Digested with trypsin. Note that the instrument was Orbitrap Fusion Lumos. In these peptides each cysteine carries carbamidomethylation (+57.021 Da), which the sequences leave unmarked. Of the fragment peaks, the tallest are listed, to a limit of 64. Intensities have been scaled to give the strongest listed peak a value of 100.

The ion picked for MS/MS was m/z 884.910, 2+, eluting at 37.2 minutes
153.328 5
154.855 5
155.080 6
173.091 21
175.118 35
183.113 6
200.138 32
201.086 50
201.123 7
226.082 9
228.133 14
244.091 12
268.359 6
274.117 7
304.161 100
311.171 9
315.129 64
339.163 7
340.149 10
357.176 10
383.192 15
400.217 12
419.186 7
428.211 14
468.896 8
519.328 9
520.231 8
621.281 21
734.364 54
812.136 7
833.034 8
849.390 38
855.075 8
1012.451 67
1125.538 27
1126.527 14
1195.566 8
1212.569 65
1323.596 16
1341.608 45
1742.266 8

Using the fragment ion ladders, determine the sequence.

Precursor m/z = 884.910, charge = 2+, neutral mass = 1767.805 Da.

Here is the y series, read from the C-terminus and starting from water plus a proton (19.018):
y1 175.118: +156.100 = R
y2 304.161: +129.043 = E
y3 419.186: +115.025 = D
y4 520.231: +101.045 = T
y5 621.281: +101.050 = T
y6 734.364: +113.083 = L/I
y7 849.390: +115.026 = D
y8 1012.451: +163.061 = Y
y9 1125.538: +113.087 = L/I
y10 1212.569: +87.031 = S
y11 1341.608: +129.039 = E
From the final y ion to the full peptide (MH+): 427.20 = an open gap

From the N-terminus, the b series, with one proton (1.007) as its origin:
b2 201.086: +200.079 = a gap (could be A + E, in either order)
b3 315.129: +114.043 = N
b4 428.211: +113.082 = L/I

Putting the steps together: (200.079 Da)NLESLYDLTTDER. This is not a full sequence. Mass does not tell L from I, so L stands for either.

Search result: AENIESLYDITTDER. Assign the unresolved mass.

200.079 Da is AE, whose residues add up to 200.080.
The whole peptide comes to 1767.816 Da, against 1767.805 measured.

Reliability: confident
Peak labels: a2 = 173.091, y1 = 175.118, internal SL-H2O = 183.113, internal NI-CO = 200.138, b2 = 201.086, internal SL = 201.123, internal EN-H2O = 226.082, internal NI = 228.133, internal EN = 244.091, y2 = 304.161, b3 = 315.129, internal ENI-H2O = 339.163, internal ENI = 357.176, a4 = 400.217, y3 = 419.186, b4 = 428.211, y4 = 520.231, y5 = 621.281, y6 = 734.364, y7 = 849.390, y8 = 1012.451, y9 = 1125.538, y10 = 1212.569, y11-H2O = 1323.596, y11 = 1341.608